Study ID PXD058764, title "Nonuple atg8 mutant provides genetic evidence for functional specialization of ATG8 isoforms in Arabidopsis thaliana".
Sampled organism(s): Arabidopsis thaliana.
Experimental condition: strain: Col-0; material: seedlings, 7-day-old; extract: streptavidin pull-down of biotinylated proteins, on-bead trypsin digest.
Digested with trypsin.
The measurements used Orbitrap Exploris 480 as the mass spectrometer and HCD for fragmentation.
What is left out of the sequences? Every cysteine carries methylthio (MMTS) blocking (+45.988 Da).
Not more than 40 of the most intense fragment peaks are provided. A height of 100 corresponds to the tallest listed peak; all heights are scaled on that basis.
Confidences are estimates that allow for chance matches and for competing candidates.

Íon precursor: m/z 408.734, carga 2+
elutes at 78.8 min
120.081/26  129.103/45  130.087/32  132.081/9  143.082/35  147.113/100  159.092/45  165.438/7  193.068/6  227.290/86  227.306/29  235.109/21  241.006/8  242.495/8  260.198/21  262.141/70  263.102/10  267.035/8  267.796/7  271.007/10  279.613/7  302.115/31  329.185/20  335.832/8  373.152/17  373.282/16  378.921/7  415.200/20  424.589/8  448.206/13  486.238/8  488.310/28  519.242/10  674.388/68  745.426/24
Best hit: AAWDLLK
Assignment confidence: very likely, 95%
PTMs: none
Formula: C39H61N9O10
Calculated mass: 815.4541 Da
Explained intensity: 59%
Cleavages seen: 6 of 6
Measured neutral mass: 815.453 Da
Residues the ladder does not order: none
Ion assignments:
* 129.10 = y1-H2O
* 130.09 = y1-NH3
* 143.08 = b2
* 147.11 = y1
* 159.09 = immonium W
* 260.20 = y2
* 302.12 = internal WD
* 329.19 = y5-NH3++
* 373.15 = internal AWD
* 373.28 = y3
* 415.20 = internal WDL
* 486.24 = internal AWDL
* 488.31 = y4
* 674.39 = y5
* 745.43 = y6